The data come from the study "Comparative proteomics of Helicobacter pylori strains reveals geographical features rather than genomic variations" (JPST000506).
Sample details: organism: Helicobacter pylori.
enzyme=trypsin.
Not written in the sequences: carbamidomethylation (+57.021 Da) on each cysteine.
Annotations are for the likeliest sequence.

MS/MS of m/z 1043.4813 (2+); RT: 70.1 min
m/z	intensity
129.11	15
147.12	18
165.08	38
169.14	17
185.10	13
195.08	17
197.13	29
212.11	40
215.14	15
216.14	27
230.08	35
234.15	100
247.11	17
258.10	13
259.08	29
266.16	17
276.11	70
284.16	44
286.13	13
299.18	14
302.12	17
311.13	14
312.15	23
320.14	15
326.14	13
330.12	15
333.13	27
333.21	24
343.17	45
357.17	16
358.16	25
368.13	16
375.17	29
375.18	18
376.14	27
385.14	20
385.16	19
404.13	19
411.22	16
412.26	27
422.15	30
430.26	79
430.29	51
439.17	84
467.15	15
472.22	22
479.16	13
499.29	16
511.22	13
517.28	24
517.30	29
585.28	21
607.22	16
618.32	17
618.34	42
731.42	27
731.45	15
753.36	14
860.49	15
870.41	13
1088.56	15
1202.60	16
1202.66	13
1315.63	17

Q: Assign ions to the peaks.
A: 234.15 (y2); 333.21 (y3); 430.26 (y4); 517.30 (y5); 618.34 (y6); 731.42 (y7); 860.49 (y8); 1088.56 (y10); 1202.60 (y11); 276.11 (b2); 439.17 (b3); 216.14 (y2-H2O); 412.26 (y4-H2O); 499.29 (y5-H2O); 259.08 (b2-NH3); 375.17 (b3-CH4SO); 422.15 (b3-NH3); 284.16 (int(SPV)); 299.18 (int(GQL)); 343.17 (int(LND)); 358.16 (int(DLE)); 368.13 (int(YM[Oxidation]G))

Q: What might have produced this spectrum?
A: M[Oxidation]QYM[Oxidation]GQLNDLEITSPVSK (almost certain, 99%)

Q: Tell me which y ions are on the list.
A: y2, y3, y4, y5, y6, y7, y8, y10 and y11.